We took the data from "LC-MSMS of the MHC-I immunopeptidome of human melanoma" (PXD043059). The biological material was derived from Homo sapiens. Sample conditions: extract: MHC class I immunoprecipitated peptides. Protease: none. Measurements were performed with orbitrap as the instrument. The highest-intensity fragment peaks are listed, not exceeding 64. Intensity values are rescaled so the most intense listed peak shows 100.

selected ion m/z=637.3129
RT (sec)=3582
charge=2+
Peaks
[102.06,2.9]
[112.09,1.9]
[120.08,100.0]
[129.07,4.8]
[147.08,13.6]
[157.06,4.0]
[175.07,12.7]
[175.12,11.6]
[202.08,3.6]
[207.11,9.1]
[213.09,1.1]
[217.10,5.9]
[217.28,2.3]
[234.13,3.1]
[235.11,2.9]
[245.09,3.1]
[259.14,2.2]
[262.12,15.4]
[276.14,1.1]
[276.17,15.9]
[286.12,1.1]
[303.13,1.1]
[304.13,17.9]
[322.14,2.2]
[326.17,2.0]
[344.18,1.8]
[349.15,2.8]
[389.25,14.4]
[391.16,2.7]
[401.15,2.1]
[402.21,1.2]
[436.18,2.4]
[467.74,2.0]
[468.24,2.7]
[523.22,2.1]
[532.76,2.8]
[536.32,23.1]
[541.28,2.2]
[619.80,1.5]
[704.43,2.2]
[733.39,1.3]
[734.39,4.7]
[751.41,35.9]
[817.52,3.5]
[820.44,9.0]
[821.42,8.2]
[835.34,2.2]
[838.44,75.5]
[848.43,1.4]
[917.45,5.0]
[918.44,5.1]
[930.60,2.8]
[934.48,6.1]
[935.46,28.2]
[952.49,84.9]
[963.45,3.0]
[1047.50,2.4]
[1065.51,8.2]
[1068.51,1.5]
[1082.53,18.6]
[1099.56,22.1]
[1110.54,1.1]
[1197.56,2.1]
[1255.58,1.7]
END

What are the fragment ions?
{"y1 +R": 175.12, "y2 +T": 276.17, "y3 +L": 389.25, "y4 +F": 536.32, "y6 +NT": 751.41, "y7 +S": 838.44, "y8 +N": 952.49, "y9 +F": 1099.56, "b2 +SS": 175.07, "b3 +F": 322.14, "b4 +N": 436.18, "b5 +S": 523.22, "y2-NH3": 259.14, "y6-NH3": 734.39, "y7-H2O": 820.44, "y7-NH3": 821.42, "y8-H2O": 934.48, "y8-NH3": 935.46, "y8-H2O++": 467.74, "y8-NH3++": 468.24, "y9-NH3": 1082.53, "y9-H2O++": 541.28, "b2-H2O": 157.06, "b3-H2O": 304.13, "a2": 147.08, "NS internal": 202.08, "SF-CO internal": 207.11, "SF-H2O internal": 217.10, "FN-CO internal": 234.13, "SF internal": 235.11, "FN internal": 262.12, "SNT internal": 303.13, "SFN internal": 349.15, "imm(R-NH3)": 112.09, "imm(F)": 120.08}

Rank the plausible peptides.
#1 SSFNSNTFLTR	0.99